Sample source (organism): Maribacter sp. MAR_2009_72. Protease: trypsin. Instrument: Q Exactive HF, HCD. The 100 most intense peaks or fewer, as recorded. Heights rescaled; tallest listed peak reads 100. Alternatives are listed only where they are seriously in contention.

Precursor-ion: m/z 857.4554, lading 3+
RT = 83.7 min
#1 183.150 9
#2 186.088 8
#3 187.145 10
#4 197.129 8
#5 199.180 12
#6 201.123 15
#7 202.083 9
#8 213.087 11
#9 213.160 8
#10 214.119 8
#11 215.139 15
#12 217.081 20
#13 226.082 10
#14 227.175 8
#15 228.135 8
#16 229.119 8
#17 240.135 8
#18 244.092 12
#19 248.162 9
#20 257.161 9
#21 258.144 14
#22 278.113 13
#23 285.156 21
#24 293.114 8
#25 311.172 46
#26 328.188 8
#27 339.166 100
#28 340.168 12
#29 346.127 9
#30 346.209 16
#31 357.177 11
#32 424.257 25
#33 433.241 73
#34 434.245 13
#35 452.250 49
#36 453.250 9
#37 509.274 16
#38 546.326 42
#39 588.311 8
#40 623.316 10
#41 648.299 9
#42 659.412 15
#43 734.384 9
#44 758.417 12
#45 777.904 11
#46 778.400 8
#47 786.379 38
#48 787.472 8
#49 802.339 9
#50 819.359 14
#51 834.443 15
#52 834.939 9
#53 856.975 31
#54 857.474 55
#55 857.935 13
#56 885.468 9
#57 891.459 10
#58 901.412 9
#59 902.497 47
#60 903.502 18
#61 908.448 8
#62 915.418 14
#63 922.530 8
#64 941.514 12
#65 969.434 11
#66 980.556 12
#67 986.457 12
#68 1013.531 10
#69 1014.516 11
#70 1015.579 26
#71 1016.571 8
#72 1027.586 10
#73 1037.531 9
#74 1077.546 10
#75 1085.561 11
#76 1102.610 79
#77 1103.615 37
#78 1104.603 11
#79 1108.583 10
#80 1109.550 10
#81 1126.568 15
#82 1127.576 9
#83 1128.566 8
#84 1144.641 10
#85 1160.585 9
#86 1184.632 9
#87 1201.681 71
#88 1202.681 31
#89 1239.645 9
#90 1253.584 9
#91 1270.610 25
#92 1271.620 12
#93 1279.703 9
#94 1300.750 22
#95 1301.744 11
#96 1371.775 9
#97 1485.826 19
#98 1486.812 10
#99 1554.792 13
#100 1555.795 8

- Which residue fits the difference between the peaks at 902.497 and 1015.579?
  The gap amounts to 113.082; the matching residue is leucine or isoleucine (L/I) at residue mass 113.084.

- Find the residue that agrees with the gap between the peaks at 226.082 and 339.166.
  The difference is 113.084, which corresponds to leucine or isoleucine (L/I), residue mass 113.084.

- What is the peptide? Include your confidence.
  [Gln->pyro-Glu]-QNLLGNYEAVNAVVSIDQILSAQK 99%

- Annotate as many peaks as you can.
  339.166 b3, 1102.610 y10, 433.241 y4, 1201.681 y11, 452.250 b4, 902.497 y8, 311.172 a3, 546.326 y5, 786.379 b7, 1103.615 y10 M+1, 1202.681 y11 M+1, 1015.579 y9, 1270.610 b12, 424.257 a4, 1300.750 y12, 285.156 LGN internal, 1485.826 y14, 903.502 y8 M+1, 509.274 b5, 346.209 y3, 201.123 SI internal, 659.412 y6, 258.144 y2-NH3, 915.418 b8, 278.113 NY internal, 434.245 y4 M+1, 1271.620 b12 M+1, 340.168 b3 M+1, 199.180 LL-CO internal, 986.457 b9, 244.092 DQ internal, 1301.744 y12 M+1, 969.434 b9-NH3, 357.177 IDQ internal, 623.316 b6, 226.082 b2, 1253.584 b12-NH3, 257.161 y2-H2O, 453.250 b4 M+1, 885.468 y8-NH3, 1371.775 y13, 228.135 NL internal, 186.088 NA internal, 227.175 LL internal, 229.119 ID internal, 787.472 y7, 293.114 YE internal, 214.119 VN internal

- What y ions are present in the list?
  y3, y4, y5, y6, y7, y8, y9, y10, y11, y12, y13 and y14.